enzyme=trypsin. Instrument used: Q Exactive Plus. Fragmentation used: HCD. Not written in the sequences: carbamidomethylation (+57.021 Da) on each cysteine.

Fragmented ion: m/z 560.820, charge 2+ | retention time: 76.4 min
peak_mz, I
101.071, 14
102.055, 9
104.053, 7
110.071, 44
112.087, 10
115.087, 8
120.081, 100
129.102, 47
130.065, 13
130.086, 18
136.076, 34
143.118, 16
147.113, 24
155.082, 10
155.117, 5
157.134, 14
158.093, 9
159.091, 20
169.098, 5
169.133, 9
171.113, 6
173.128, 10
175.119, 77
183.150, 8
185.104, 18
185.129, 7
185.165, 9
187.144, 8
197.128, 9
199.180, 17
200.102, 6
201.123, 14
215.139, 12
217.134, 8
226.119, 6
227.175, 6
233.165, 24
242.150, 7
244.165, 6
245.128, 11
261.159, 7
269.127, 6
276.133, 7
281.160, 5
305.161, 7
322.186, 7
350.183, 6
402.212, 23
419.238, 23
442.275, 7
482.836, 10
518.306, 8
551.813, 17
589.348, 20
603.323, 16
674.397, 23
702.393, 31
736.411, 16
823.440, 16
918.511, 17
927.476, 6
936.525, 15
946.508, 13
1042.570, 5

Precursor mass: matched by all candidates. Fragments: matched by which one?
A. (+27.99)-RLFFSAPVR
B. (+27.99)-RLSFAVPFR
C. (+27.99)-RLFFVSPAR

Candidate B.

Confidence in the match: strong
Fragment annotation:
mz,ion
112.09,Imm-R-NH3
120.08,Imm-F
143.12,internal AV-CO
158.09,y1-NH3
169.13,internal VP-CO
171.11,internal AV
173.13,internal LS-CO
175.12,y1
185.10,b1
197.13,internal VP
201.12,internal LS
217.13,internal PF-CO
245.13,internal PF
281.16,b2-NH3
305.16,y2-NH3
322.19,y2
402.21,y3-NH3
419.24,y3
518.31,y4
551.81,prec-H2O(2+)
589.35,y5
603.32,b5
674.40,a6
702.39,b6
736.41,y6
823.44,y7
918.51,y8-H2O
936.53,y8
946.51,b8